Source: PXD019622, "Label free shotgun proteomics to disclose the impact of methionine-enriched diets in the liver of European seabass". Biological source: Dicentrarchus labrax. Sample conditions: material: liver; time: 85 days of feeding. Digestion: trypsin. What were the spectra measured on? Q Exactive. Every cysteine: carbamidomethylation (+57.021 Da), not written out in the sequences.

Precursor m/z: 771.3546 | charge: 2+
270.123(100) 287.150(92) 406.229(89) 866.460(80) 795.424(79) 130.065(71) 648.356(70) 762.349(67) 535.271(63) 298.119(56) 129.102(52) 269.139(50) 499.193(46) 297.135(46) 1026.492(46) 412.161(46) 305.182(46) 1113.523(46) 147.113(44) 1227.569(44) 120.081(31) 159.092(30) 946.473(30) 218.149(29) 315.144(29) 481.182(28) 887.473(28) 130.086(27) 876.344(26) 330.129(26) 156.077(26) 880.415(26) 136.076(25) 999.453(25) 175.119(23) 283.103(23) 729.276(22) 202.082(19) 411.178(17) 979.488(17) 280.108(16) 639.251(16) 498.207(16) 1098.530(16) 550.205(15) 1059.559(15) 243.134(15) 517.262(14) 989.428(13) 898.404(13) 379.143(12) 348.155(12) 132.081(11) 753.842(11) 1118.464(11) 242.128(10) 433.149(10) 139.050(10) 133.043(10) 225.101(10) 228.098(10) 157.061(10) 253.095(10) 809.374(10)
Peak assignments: y1 +K 147.113, y2 +A 218.149, y3 +S 305.182, y4 +T 406.229, y5 +E 535.271, y6 +L 648.356, y7 +F 795.424, y8 +A 866.460, y9 +C 1026.492, y10 +S 1113.523, y11 +N 1227.569, b2 +QW 315.144, y1-H2O 129.102, y1-NH3 130.086, y5-H2O 517.262, b2-H2O 297.135, b2-NH3 298.119, b3-H2O 411.178, b3-NH3 412.161, b4-H2O 498.207, b4-NH3 499.193, b6-H2O 729.276, b7-H2O 876.344, b8-H2O 989.428, b9-H2O 1118.464, a2 287.150, parent-H2O^2+ 762.349, int(NS) 202.082, int(LE) 243.134, int(CAF) 379.143, int(NSCA) 433.149, Imm-F 120.081, Imm-C(cam) 133.043, Imm-W 159.092
Shortlist:
* QWNSCAFLETSAK, 99%
Molecular formula: C67H100N18O22S; Precursor mass error: -2.2 ppm; Share of listed intensity explained: 66%; Bonds covered: 11 of 12; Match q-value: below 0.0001; From protein: Ras-related protein Rap-1b (LOC127358598, A0A8C4H588); Position in protein: 139-151; Species: Dicentrarchus labrax; Observed mass: 1540.695 Da